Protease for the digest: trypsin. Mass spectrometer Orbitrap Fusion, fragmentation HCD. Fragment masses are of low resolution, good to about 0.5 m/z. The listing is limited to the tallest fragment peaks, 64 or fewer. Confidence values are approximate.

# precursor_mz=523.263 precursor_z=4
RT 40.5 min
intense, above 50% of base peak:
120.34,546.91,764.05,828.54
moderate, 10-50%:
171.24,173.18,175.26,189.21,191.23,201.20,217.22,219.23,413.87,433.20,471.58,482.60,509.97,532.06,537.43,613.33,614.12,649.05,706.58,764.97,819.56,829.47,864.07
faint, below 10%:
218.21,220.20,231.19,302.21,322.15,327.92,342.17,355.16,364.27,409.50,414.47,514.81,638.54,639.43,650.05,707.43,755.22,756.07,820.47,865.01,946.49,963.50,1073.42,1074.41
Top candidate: SEFAEN(deam)DAYVHATPLIRR (0.95)
PTMs: deamidation on N6
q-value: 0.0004
Order taken from the database: S1-E2, A12-T13, P14-R17
Marked peaks:
| m/z | ion |
|---|---|
| 120.34 | immonium F |
| 175.26 | y(1) |
| 189.21 | a(2) |
| 217.22 | b(2) |
| 327.92 | y(5)++ |
| 355.16 | y(9)+++ |
| 364.27 | b(3) |
| 409.50 | y(10)+++ |
| 413.87 | y(7)++ |
| 433.20 | y(11)+++ or b(8)++ |
| 471.58 | y(12)+++ |
| 482.60 | y(8)++ |
| 509.97 | y(13)+++ |
| 514.81 | b(9)++ |
| 532.06 | y(9)++ |
| 613.33 | y(10)++ |
| 649.05 | y(11)++ |
| 706.58 | y(12)++ |
| 764.05 | y(13)++ |
| 819.56 | y(14)-H2O++ |
| 828.54 | y(14)++ |
| 864.07 | y(15)++ |
| 963.50 | y(8) |